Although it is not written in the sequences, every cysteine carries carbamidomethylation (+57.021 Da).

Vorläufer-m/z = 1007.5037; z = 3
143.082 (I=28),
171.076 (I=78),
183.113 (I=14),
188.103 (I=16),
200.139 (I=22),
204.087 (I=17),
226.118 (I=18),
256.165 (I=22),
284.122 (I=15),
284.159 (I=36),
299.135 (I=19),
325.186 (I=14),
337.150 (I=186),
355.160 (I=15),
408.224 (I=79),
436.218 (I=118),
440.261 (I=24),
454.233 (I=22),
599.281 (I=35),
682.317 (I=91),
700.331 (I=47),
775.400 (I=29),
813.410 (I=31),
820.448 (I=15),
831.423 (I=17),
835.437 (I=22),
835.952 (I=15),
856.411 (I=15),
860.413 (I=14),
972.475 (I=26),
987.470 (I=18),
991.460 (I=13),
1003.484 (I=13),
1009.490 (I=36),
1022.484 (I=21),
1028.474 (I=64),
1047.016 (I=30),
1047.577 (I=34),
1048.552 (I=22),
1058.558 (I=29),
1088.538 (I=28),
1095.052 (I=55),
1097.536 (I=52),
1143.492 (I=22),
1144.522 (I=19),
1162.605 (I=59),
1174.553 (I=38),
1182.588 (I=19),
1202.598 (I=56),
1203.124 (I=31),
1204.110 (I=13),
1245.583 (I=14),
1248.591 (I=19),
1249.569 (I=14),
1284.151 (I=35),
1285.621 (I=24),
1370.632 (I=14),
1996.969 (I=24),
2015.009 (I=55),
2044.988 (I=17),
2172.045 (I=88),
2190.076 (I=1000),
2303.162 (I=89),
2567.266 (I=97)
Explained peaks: y(7) 820.448 | y(9) 1047.577 | y(10) 1162.605 | y(18)^2 1047.016 | y(19) 2190.076 | y(20) 2303.162 | y(21)^2 1202.598 | y(22) 2567.266 | y(22)^2 1284.151 | b(3) 355.160 | b(4) 454.233 | b(7) 831.423 | b(17)^2 987.470 | b(20)^2 1144.522 | y(19)-H2O 2172.045 | b(3)-H2O 337.150 | b(4)-H2O 436.218 | b(5)-H2O 599.281 | b(6)-H2O 700.331 | b(7)-H2O 813.410 | int(PQ) 226.118 | int(PQV) 325.186
Ranked matches:
- EPQVYTLPPSQEEMTKN[Deamidated]QVSLTCLVK | probable
Modifications: deamidation on N17
Chemical formula: C131H214N32O45S2
Precursor error: +0.3 ppm
Explained intensity: 63%
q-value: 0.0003

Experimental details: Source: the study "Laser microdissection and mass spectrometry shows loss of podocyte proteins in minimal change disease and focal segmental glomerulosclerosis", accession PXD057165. The sample was prepared from Homo sapiens. The sample: material: kidney glomeruli (laser-microdissected, FFPE biopsy); clinical group: membranous nephropathy. Cleaved with trypsin. The data come from Q Exactive.